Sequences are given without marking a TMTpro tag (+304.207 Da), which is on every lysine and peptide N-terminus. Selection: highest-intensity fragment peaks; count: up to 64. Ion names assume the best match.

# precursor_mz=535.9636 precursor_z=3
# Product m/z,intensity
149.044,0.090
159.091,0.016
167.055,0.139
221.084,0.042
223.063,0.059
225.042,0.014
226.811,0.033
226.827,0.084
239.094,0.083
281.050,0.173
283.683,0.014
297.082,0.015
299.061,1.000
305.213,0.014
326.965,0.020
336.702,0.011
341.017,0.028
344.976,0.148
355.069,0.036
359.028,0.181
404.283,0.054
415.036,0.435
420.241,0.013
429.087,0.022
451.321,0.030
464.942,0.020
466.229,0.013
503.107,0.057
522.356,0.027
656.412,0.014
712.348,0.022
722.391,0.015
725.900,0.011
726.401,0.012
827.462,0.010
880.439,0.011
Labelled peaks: 159.091 Imm-W; 305.213 intact tag; 420.241 b1+; 451.321 y1+; 522.356 y2+; 712.348 b3+; 880.439 b5-H2O+
Assignment: DYEVSWAK (0.90)
Mods: only the fixed ones | Calculated monoisotopic mass: 1604.8696 Da | Mass error: -0.4 ppm | Cleavages seen: 4 of 7 | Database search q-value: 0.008 | Protein: Conserved Two-component response regulator (Bd3451, Q6MHT7) | Neutral mass: 1604.869 Da | Residues whose order the peaks leave open: Y2-E3, V4-W6

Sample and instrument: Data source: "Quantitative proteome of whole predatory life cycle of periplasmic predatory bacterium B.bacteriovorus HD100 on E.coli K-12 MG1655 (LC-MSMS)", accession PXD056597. The sample derives from Bdellovibrio bacteriovorus HD100. Recorded for this sample: strain: HD100 and K-12 MG1655; material: cell pellet; genotype: wild type; medium: Ca/HEPES buffer. The enzyme used for digestion was trypsin. The mass spectrometer used for acquisition was Orbitrap Fusion Lumos.